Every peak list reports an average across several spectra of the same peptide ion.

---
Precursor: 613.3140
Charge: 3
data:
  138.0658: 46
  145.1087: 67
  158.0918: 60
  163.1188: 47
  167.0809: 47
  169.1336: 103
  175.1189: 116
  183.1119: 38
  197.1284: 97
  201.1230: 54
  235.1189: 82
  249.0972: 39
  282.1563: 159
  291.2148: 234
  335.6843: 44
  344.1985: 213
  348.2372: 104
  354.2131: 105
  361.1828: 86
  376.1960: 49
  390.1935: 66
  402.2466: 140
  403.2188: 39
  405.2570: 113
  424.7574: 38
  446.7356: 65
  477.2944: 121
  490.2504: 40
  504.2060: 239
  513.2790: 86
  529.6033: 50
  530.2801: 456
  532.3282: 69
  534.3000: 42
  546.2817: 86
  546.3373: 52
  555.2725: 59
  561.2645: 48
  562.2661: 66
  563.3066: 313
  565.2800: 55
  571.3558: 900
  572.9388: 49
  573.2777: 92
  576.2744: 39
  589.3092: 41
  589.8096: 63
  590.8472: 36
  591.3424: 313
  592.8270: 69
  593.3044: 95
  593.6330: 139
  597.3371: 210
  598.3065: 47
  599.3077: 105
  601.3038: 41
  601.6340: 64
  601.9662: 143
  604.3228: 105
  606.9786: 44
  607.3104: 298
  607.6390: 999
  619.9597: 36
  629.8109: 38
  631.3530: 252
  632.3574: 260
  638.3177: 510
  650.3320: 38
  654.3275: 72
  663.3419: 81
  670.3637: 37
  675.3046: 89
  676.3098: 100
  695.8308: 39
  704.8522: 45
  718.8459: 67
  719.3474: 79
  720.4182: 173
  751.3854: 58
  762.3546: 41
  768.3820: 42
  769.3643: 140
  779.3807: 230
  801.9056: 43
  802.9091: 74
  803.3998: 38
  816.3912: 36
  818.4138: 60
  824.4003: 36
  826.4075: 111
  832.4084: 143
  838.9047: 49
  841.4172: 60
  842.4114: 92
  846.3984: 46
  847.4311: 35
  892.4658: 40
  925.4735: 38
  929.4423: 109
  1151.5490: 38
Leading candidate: [+144.1021]-RFDSELSGDREVQR 0.99
Share of listed intensity explained: 45%
Bond coverage: 12 of 13
Fragment matches:
145.1087  intact tag
158.0918  y1-NH3
175.1189  y1
183.1119  int. LS-H2O
201.1230  int. LS
282.1563  b3++
335.6843  y5-NH3++
344.1985  y5++
390.1935  b5++
402.2466  y3
446.7356  b6++
490.2504  b7++
513.2790  y4-H2O
530.2801  y9++
546.2817  b3-NH3
563.3066  b3
576.2744  b9++
607.3104  prec-H2O+++
607.6390  prec-NH3+++
638.3177  y11++
650.3320  b4
654.3275  b10++
670.3637  y5-NH3
695.8308  y12++
718.8459  b11++
719.3474  b11++ iso1
751.3854  a5
762.3546  b5-NH3
768.3820  b12++
769.3643  y13++
779.3807  b5
832.4084  b13++
842.4114  y7-NH3
892.4658  b6
929.4423  y8-NH3
1151.5490  b9

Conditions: The sample was taken from Plasmodium falciparum. Ions fragmented via HCD.